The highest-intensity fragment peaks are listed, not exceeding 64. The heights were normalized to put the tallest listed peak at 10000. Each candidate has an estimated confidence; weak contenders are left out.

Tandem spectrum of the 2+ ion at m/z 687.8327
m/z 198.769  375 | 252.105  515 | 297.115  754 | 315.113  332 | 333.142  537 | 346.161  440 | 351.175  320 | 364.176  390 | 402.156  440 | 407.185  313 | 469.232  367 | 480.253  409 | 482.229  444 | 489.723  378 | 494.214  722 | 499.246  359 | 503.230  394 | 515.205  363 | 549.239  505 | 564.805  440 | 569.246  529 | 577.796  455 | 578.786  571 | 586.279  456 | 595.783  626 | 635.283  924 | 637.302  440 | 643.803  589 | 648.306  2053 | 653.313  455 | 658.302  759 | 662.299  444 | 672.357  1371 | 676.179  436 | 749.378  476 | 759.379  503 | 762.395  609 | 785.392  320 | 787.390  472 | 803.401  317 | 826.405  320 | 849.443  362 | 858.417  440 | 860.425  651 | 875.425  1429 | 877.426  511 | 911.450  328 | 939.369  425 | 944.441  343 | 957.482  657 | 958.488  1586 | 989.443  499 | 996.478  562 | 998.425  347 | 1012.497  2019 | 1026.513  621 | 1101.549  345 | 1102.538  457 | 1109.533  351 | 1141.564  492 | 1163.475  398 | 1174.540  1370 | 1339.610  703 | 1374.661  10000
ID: AQYHNLVMENR
Probability correct: 0.90
Mods: none; Calculated monoisotopic mass: 1373.6510 Da; Mass error: -0.1 ppm; Explained intensity: 17%; Bonds covered: 4 of 10; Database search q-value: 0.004; From protein: Dynein regulatory complex protein 10 (Iqcd, Q9D3V1); Observed mass: 1373.651 Da; Residues the ladder does not order: A1-Y3, N5-L6, M8-R11
Peak assignments: 364.18 = b6++ | 549.24 = y4 | 643.80 = y10-NH3++ | 648.31 = y5 | 826.41 = b7 | 858.42 = y7-NH3 | 875.43 = y7 | 1012.50 = y8

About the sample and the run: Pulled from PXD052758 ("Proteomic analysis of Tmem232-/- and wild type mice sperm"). Biological source: Mus musculus. Recorded for this sample: material: sperm from caudal epididymis; time: 8 weeks old; multiplexed genotypes: Tmem232 knockout and wild type. The protease here was trypsin. The data come from timsTOF Pro. Peaks come from MaxQuant's processed lists, in which most multiply charged fragments are given as 1+.